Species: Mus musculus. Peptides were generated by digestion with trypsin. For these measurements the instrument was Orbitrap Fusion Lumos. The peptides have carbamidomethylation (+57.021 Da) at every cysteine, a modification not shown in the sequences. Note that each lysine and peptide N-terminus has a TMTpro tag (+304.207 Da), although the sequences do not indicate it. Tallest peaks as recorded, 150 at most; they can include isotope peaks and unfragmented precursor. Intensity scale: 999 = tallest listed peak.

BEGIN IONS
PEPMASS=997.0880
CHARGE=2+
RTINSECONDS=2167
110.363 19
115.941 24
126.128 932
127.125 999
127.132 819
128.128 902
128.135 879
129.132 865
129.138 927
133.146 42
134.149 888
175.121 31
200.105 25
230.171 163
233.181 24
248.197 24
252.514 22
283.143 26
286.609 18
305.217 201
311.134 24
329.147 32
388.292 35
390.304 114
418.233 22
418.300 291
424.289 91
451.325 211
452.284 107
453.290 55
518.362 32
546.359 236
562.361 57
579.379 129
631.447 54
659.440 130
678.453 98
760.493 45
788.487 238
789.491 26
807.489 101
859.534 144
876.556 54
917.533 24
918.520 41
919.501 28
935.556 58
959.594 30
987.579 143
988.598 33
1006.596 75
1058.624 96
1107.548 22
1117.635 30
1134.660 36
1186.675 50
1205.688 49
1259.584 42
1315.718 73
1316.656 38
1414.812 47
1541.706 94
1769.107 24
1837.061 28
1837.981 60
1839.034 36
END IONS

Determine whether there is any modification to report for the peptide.
No, there is none to report.

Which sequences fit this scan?
* LQLEAQAQEVQK (confidence 99%)

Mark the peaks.
reporter 127.125, reporter 126.128, reporter 129.138, reporter 128.128, reporter 134.149, reporter 128.135, reporter 129.132, reporter 127.132, b1 418.300, b4 788.487, b2 546.359, y1 451.325, tag ion 305.217, b5 859.534, b6 987.579, b3 659.440, y2 579.379, a1 390.304, y4 807.489, y3 678.453, b7 1058.624, y6 1006.596, b9 1315.718, y5 935.556, y2-NH3 562.361, a3 631.447, b8 1186.675, y8 1205.688, b10 1414.812, a4 760.493, reporter 133.146, y5-NH3 918.520, y7 1134.660, y6-H2O 988.598, a2 518.362, int(EAQ) 329.147, y7-NH3 1117.635, a6 959.594, b4 M+1 789.491, int(AQ) 200.105, int(EAQ-H2O) 311.134, y5-H2O 917.533

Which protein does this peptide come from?
Small ribosomal subunit protein mS26 (Mrps26, Q80ZS3), residues 124 to 135.